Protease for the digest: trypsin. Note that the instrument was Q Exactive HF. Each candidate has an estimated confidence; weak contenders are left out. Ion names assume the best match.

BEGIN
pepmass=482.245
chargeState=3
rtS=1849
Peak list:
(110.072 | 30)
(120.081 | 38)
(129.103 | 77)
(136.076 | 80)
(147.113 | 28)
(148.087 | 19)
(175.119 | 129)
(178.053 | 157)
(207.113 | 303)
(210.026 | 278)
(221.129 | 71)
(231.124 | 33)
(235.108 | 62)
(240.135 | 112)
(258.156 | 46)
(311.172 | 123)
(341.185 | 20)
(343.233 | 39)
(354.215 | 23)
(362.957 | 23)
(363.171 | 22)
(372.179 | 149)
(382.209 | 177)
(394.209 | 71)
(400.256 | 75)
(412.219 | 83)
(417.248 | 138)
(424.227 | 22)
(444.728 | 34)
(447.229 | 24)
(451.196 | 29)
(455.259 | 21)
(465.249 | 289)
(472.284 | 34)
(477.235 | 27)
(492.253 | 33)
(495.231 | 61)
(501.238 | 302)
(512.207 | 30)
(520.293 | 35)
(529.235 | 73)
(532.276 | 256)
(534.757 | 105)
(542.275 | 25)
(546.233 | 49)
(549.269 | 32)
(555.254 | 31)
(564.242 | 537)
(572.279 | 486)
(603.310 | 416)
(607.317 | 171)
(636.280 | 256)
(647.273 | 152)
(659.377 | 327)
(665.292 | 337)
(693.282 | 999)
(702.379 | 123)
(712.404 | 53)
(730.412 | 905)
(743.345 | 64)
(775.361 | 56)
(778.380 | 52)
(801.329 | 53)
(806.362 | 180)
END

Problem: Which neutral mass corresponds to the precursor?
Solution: 1443.713 Da, found by subtracting 1.00728 from the m/z and multiplying the difference by 3.

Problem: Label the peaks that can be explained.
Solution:
ion	m/z
imm(H)	110.072
imm(F)	120.081
y1	175.119
a2	221.129
b6-H2O++	363.171
b6++	372.179
y3	417.248
y4	532.276
y9++	534.757
y5	603.310
y6	702.379
b6	743.345

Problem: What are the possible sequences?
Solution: TFKHNDVADLER 99%
Looks chimeric with: SFAGTTGPVK (2+), giving y1 147.113, b2 235.108, y3 343.233, y4 400.256, y7 659.377, y8 730.412